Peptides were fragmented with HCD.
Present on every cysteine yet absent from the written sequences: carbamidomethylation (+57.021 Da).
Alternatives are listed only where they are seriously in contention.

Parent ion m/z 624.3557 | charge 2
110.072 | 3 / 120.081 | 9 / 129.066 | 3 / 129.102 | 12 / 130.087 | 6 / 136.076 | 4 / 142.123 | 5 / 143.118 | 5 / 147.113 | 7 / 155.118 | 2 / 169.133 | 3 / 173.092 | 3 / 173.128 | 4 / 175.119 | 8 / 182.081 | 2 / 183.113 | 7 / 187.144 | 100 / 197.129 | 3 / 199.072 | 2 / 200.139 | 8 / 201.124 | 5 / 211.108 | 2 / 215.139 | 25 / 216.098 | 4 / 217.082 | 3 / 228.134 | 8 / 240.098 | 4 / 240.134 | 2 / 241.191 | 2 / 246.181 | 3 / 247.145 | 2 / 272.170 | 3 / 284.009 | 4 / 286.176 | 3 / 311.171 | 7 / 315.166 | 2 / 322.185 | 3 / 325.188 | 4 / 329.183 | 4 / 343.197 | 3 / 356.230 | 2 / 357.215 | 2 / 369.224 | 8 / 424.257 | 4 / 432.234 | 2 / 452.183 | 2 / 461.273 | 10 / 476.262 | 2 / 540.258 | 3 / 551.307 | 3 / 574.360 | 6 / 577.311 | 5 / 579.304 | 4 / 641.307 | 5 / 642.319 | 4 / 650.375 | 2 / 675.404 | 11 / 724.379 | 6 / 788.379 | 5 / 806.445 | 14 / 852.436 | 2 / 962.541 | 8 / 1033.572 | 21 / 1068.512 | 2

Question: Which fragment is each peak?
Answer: 129.066 AG internal | 129.102 y1-H2O | 130.087 y1-NH3 | 147.113 y1 | 173.128 LS-CO internal | 183.113 LS-H2O internal | 187.144 a2 | 197.129 b2-H2O | 200.139 QV-CO internal | 201.124 LS internal | 215.139 b2 | 216.098 SQ internal | 228.134 QV internal | 246.181 y2 | 286.176 b3 | 311.171 LSQ-H2O internal | 315.166 SQV internal | 325.188 b4-H2O | 329.183 LSQ internal | 343.197 b4 | 356.230 y3-H2O | 357.215 y3-NH3 | 424.257 b5-H2O | 461.273 y4 | 574.360 y5 | 675.404 y6 | 806.445 y7 | 962.541 y9 | 1033.572 y10

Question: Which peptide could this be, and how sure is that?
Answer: TIAGVMTLSQVK
Chance of being right: 0.99